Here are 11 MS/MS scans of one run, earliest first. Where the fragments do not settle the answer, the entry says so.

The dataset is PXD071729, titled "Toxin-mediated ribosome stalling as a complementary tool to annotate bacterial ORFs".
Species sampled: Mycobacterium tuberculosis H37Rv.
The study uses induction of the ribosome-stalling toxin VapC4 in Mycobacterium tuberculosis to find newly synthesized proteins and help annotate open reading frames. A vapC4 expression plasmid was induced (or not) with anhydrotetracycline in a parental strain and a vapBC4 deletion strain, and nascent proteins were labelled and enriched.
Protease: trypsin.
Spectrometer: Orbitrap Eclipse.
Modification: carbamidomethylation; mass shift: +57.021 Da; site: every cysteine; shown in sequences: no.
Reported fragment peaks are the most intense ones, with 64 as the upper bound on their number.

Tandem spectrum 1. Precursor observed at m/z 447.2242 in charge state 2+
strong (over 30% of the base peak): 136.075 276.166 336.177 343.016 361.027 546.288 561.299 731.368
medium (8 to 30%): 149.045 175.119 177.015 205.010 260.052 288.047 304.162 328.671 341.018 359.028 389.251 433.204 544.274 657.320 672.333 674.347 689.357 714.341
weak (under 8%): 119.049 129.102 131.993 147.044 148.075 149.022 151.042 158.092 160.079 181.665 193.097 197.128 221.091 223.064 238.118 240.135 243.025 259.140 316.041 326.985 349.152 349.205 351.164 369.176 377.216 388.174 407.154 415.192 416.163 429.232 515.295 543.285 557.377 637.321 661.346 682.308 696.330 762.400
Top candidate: MTADLQSK, probability 0.90
Modifications: none; Residues the ladder does not order: A3-K8
Fragment ions:
129.102	y1-H2O
661.346	y6
762.400	y7
Probable co-eluting peptide: YGQLEER, charge 2, m/z 447.72; its peaks: y1 175.119, b2 221.091, y2 304.162, b3 349.152, y3 433.204, y4 546.288, y5 674.347, y6 731.368

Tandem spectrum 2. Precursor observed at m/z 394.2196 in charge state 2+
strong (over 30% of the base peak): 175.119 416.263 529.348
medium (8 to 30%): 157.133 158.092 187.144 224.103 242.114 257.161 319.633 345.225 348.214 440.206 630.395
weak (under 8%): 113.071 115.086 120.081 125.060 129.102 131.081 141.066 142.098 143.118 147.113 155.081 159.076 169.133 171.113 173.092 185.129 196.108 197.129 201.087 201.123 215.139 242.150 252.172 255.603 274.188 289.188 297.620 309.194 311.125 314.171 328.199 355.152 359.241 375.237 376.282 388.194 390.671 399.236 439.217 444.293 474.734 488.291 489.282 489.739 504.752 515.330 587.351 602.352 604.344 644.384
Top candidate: AEVELAR, probability 0.55
Fragment ions:
158.092	y1-NH3
173.092	a2
175.119	y1
201.087	b2
359.241	y3
587.351	y5

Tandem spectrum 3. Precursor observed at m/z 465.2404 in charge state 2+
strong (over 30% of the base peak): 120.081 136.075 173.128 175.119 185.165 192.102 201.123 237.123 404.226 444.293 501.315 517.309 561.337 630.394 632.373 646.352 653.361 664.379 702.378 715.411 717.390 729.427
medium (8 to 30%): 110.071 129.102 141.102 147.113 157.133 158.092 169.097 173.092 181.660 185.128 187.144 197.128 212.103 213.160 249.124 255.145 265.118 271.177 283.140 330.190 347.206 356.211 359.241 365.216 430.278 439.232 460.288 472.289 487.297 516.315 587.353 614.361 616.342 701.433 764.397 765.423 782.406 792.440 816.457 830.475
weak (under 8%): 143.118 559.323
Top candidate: FETITYR, probability 0.90
Modifications: none; Residues the ladder does not order: T3-I4, T5-Y6
Fragment ions:
120.081	immonium F
136.075	immonium Y
158.092	y1-NH3
175.119	y1
249.124	a2
439.232	y3
653.361	y5
764.397	y6-H2O
782.406	y6

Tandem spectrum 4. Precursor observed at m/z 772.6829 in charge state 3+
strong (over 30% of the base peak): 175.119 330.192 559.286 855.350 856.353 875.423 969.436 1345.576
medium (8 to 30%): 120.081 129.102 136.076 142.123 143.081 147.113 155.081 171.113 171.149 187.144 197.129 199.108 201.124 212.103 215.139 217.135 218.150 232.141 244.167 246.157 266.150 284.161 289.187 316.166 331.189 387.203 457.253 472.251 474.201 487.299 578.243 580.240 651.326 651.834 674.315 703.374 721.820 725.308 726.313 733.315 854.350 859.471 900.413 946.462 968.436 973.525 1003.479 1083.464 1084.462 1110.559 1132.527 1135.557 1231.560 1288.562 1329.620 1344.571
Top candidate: VAPFAAWCAEQGQEPDSPEAR, probability 0.90
Modifications: only the fixed ones; Residues the ladder does not order: V1-A2, P3-Q11, G12-Q13, E14-P15, P18-E19
Fragment ions:
120.081	immonium F
171.113	b2
175.119	y1
246.157	y2
472.251	y4
559.286	y5
674.315	y6
900.413	y8
1231.560	b11

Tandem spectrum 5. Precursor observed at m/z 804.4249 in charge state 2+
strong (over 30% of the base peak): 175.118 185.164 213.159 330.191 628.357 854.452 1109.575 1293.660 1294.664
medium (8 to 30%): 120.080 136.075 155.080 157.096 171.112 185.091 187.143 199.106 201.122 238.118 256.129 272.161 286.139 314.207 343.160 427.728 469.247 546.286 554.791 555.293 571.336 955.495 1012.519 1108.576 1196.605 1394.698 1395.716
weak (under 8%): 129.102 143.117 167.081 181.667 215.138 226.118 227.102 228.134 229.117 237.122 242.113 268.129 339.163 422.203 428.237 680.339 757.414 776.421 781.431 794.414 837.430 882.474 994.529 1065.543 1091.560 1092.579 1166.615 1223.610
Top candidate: TLGLDPETGHEIVAR, probability 0.90
Modifications: none; Residues the ladder does not order: T1-L2, P6-E7, G9-A14
Fragment ions:
175.118	y1
187.143	a2
215.138	b2
272.161	b3
546.286	y10-NH3²⁺
554.791	y10²⁺
781.431	y7
882.474	y8
1091.560	y10-NH3
1108.576	y10
1223.610	y11

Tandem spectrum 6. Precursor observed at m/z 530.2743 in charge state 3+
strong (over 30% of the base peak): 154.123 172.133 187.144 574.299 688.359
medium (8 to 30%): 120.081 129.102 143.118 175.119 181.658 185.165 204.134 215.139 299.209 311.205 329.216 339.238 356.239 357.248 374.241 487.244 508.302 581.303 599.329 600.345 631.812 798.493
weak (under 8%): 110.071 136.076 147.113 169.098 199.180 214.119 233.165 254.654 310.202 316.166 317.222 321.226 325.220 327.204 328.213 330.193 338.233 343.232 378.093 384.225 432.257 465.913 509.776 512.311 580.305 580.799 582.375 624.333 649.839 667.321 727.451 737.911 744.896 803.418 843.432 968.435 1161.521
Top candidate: TDLHVTEGDLPVHR, probability 0.60
Fragment ions:
110.071	immonium H
175.119	y1
254.654	y4²⁺
508.302	y4
968.435	b9

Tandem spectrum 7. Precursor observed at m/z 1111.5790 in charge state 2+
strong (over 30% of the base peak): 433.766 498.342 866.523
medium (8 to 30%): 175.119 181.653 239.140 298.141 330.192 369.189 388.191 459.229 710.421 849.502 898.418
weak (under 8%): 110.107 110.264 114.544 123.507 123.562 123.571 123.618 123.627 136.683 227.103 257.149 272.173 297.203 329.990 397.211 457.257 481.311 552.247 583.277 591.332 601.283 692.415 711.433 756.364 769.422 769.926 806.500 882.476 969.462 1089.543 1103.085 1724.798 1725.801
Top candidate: (+42.01)-TIMAPEAVGESLDPRDPLLR, probability 0.90
Modifications: acetylation on the N-terminus; Residues the ladder does not order: T1-I2, P5-E6, V8-E10, S11-D13, P14-D16, P17-L19
Fragment ions:
175.119	y1
227.103	int(PE)
239.140	b2-H2O
257.149	b2
298.141	int(APE)
369.189	int(DPR)
388.191	b3
397.211	int(PEAV)
459.229	b4
481.311	y4-NH3
498.342	y4
583.277	int(PEAVGE)
591.332	y10²⁺
692.415	int(PRDPLL)
756.364	b7
769.422	y14²⁺
769.926	y14²⁺ iso1
849.502	y7-NH3
866.523	y7
882.476	y16²⁺

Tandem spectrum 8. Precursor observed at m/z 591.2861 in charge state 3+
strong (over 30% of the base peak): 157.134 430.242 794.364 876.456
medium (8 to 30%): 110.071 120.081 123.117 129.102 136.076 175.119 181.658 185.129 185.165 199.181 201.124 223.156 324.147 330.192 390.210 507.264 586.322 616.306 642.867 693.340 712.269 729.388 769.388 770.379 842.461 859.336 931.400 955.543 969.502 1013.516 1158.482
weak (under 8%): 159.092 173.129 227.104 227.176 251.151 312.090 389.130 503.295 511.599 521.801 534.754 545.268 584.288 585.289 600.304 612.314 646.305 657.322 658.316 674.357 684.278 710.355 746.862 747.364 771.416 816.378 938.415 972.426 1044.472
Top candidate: ALSDADWHFIADPASR, probability 0.99
Modifications: none; Residues the ladder does not order: A1-L2, S3-D4, A5-D6, P13-S15
Fragment ions:
110.071	immonium H
120.081	immonium F
157.134	a2
159.092	immonium W
173.129	int(LS-CO)
175.119	y1
185.129	b2
201.124	int(LS)
324.147	int(WH)
389.130	int(SDAD)
430.242	y4
507.264	y9²⁺
545.268	y5
585.289	parent-H2O³⁺
600.304	y10²⁺
616.306	y6
693.340	y12²⁺
729.388	y7
794.364	y14²⁺
876.456	y8
1013.516	y9

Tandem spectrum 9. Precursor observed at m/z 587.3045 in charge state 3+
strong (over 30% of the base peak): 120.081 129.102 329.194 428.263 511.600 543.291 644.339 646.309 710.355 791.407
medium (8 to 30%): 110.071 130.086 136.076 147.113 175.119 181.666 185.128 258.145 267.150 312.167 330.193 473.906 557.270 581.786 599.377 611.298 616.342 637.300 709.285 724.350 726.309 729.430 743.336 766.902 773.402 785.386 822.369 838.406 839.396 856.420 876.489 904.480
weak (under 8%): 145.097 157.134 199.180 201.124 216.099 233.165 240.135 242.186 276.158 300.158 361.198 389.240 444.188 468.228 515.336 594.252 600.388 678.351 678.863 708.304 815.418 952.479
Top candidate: TNNNLADLIFTDVPGR, probability 0.99
Modifications: none; Residues the ladder does not order: T1-N2, A6-D7, P14-G15
Fragment ions:
120.081	immonium F
157.134	int(LA-CO)
175.119	y1
185.128	int(LA)
216.099	b2
300.158	int(LAD)
312.167	y3-NH3
329.194	y3
428.263	y4
444.188	b4
543.291	y5
557.270	b5
644.339	y6
726.309	b7-NH3
743.336	b7
773.402	y7-H2O
791.407	y7
838.406	b8-H2O
839.396	b8-NH3
856.420	b8
952.479	b9-NH3

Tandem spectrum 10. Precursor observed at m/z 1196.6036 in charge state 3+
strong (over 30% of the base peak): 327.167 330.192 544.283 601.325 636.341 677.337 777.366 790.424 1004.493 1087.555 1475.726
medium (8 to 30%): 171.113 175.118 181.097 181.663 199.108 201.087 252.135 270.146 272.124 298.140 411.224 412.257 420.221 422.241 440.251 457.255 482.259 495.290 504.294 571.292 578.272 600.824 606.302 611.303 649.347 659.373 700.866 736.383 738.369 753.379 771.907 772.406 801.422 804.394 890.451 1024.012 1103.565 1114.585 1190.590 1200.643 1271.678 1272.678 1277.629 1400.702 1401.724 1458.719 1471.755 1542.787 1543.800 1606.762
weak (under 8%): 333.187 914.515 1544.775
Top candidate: TGQPGHVLPAEIAEAAPTAGLMPTSSVNLGNWSASR, probability 0.99
Modifications: none; Residues the ladder does not order: T1-H6, P9-E11, P17-L21, P23-T24, G30-N31, A34-S35
Fragment ions:
171.113	int(GL)
175.118	y1
181.097	int(PT-H2O)
199.108	int(PT)
201.087	int(AE)
252.135	int(APT-H2O)
270.146	int(APT)
272.124	int(AEA)
298.140	int(PAE)
327.167	int(PTAG)
333.187	y3
411.224	int(LPAE)
420.221	y4
440.251	int(PTAGL)
482.259	int(PAEIA)
504.294	int(PGHVL)
544.283	b11²⁺
571.292	int(PTAGLM)
578.272	b6
600.824	b12²⁺
601.325	b12²⁺ iso1
606.302	y5
611.303	int(PAEIAE)
636.341	b13²⁺
649.347	a7
677.337	b7
700.866	b14²⁺
736.383	b15²⁺
738.369	y14²⁺
771.907	b16²⁺
772.406	b8-H2O
777.366	y7
790.424	b8
890.451	y8
1004.493	y9
1087.555	b11
1103.565	y10
1190.590	y11
1200.643	b12
1271.678	b13
1272.678	b13 iso1
1277.629	y12
1458.719	y14-NH3
1471.755	b15
1475.726	y14
1542.787	b16
1543.800	b16 iso1
1606.762	y15

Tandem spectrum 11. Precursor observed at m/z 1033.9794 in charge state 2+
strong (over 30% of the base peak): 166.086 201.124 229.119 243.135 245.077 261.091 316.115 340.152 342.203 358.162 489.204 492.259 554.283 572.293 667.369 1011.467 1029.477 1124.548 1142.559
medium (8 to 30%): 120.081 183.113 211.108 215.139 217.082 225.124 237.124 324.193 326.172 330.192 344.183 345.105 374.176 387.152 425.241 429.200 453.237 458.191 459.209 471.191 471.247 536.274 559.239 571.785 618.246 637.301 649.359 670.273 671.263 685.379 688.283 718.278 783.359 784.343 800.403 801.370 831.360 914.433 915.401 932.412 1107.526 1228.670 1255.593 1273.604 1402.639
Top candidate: EVIETLDNDIMELDEAAF, probability 0.99
Modifications: none; Residues the ladder does not order: E1-V2, N8-D9, L13-A16
Fragment ions:
120.081	immonium F
166.086	y1
201.124	a2
211.108	b2-H2O
215.139	int(TL)
217.082	int(DE-CO)
225.124	int(IE-H2O)
229.119	b2
237.124	y2
243.135	int(IE)
245.077	int(DE)
261.091	int(ME)
316.115	int(DEA)
324.193	b3-H2O
326.172	int(IET-H2O)
340.152	int(ELD-H2O)
342.203	b3
344.183	int(IET)
345.105	int(DND)
358.162	int(ELD)
374.176	int(IME)
387.152	int(DEAA)
429.200	int(LDEA)
453.237	b4-H2O
458.191	int(LDND)
459.209	int(ETLD)
471.247	b4
489.204	int(DIME)
554.283	b5-H2O
572.293	b5
667.369	b6-H2O
685.379	b6
800.403	b7
1011.467	b9-H2O
1029.477	b9
1124.548	b10-H2O
1142.559	b10
1255.593	b11-H2O
1273.604	b11
1402.639	b12